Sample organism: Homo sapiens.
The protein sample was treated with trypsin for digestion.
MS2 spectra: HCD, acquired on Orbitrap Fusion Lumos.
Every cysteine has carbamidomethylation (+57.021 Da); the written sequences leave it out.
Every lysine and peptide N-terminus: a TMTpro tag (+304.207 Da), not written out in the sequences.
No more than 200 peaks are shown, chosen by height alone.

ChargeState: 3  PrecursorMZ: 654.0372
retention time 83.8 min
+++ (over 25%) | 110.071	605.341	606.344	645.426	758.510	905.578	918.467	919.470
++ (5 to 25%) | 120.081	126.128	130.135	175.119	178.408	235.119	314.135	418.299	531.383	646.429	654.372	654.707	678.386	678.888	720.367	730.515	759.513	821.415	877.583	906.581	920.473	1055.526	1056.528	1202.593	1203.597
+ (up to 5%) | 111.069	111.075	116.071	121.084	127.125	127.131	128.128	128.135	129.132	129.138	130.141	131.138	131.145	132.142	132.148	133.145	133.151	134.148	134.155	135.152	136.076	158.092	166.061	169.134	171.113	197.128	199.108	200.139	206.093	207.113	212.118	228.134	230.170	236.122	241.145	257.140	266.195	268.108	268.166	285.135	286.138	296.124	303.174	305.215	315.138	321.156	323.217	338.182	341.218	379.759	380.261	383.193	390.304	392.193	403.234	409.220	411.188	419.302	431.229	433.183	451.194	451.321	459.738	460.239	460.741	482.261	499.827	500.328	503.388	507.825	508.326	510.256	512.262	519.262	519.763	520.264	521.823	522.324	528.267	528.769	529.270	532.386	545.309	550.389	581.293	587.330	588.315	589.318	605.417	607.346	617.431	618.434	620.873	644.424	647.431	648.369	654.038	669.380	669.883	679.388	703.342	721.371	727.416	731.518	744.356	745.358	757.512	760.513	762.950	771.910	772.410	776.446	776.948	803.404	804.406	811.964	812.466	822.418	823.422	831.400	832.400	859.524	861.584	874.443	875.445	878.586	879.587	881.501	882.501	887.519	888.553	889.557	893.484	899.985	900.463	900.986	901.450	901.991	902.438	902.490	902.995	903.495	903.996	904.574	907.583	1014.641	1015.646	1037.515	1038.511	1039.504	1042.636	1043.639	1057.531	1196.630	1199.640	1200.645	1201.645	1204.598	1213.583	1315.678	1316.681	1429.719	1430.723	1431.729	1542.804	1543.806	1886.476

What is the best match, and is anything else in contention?
LLNIFHPTDPVAYR - 0.99

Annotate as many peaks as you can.
605.341 y5; 918.467 y8; 645.426 b3; 110.071 imm(H); 758.510 b4; 919.470 y8 13C; 905.578 b5; 606.344 y5 13C; 906.581 b5 13C; 120.081 imm(F); 759.513 b4 13C; 646.429 b3 13C; 1055.526 y9; 418.299 b1; 531.383 b2; 1056.528 y9 13C; 821.415 y7; 730.515 a4; 175.119 y1; 920.473 y8 13C2; 877.583 a5; 678.888 b9²⁺ 13C; 130.135 tag reporter; 1203.597 y10 13C; 720.367 y6; 235.119 int. HP; 126.128 tag reporter; 314.135 int. PTD; 1202.593 y10; 678.386 b9²⁺; 132.142 tag reporter; 459.738 y8²⁺; 878.586 a5 13C; 521.823 b6²⁺; 822.418 y7 13C; 128.128 tag reporter; 131.138 tag reporter; 285.135 int. FH; 128.135 tag reporter; 127.125 tag reporter; 129.138 tag reporter; 133.151 tag reporter; 133.145 tag reporter; 257.140 int. FH-CO; 127.131 tag reporter; 522.324 b6²⁺ 13C; 654.038 precursor³⁺; 460.239 y8²⁺ 13C; 519.262 y9-H2O²⁺; 131.145 tag reporter; 130.141 tag reporter; 134.155 tag reporter; 528.267 y9²⁺; 129.132 tag reporter; 721.371 y6 13C; 532.386 b2 13C; 390.304 a1; 607.346 y5 13C2; 134.148 tag reporter; 135.152 tag reporter; 588.315 y5-NH3; 731.518 a4 13C; 268.166 int. PVA; 132.148 tag reporter; 111.075 imm(H) 13C; 1042.636 b6; 907.583 b5 13C2; 1014.641 a6; 528.769 y9²⁺ 13C; 519.763 y9-H2O²⁺ 13C; 296.124 int. PTD-H2O; 171.113 int. VA; 900.463 y8-H2O; 1043.639 b6 13C; 617.431 a3; 392.193 y3-NH3; 581.293 int. PTDPVA; 901.450 y8-NH3; 228.134 int. LN; 305.215 whole tag; 321.156 y2-NH3; 760.513 b4 13C2; 451.194 int. HPTD; 158.092 y1-NH3; 199.108 int. PT; 409.220 y3; 1057.531 y9 13C2; 803.404 y7-H2O; 648.369 precursor-NH3³⁺; 121.084 imm(F) 13C; 136.076 imm(Y); 338.182 y2; 679.388 b9²⁺ 13C2; 419.302 b1 13C; 1430.723 y12 13C; 1429.719 y12; 1316.681 y11 13C; 1015.646 a6 13C; 510.256 int. PTDPV; 1038.511 y9-H2O 13C; 169.134 int. PV-CO; 776.948 b11²⁺ 13C; 647.431 b3 13C2; 1204.598 y10 13C2; 1315.678 y11; 776.446 b11²⁺; 804.406 y7-H2O 13C; 1037.515 y9-H2O; 431.229 int. PVAY; 197.128 int. PV; 341.218 int. LNI; 589.318 y5-NH3 13C; 669.883 b9-H2O²⁺ 13C; 286.138 int. FH 13C; 772.410 y13²⁺ 13C; 703.342 y6-NH3; 811.964 b12²⁺; 383.193 int. DPVA; 823.422 y7 13C2; 236.122 int. HP 13C; 520.264 y9-H2O²⁺ 13C2; 411.188 int. PTDP; 529.270 y9²⁺ 13C2; 303.174 y5²⁺; 315.138 int. PTD 13C; 1431.729 y12 13C2; 879.587 a5 13C2; 888.553 b5-NH3; 503.388 a2; 512.262 int. NIFH; 771.910 y13²⁺; 200.139 int. LN-CO; 618.434 a3 13C; 889.557 b5-NH3 13C; 669.380 b9-H2O²⁺; 460.741 y8²⁺ 13C2; 1542.804 y13; 620.873 b8²⁺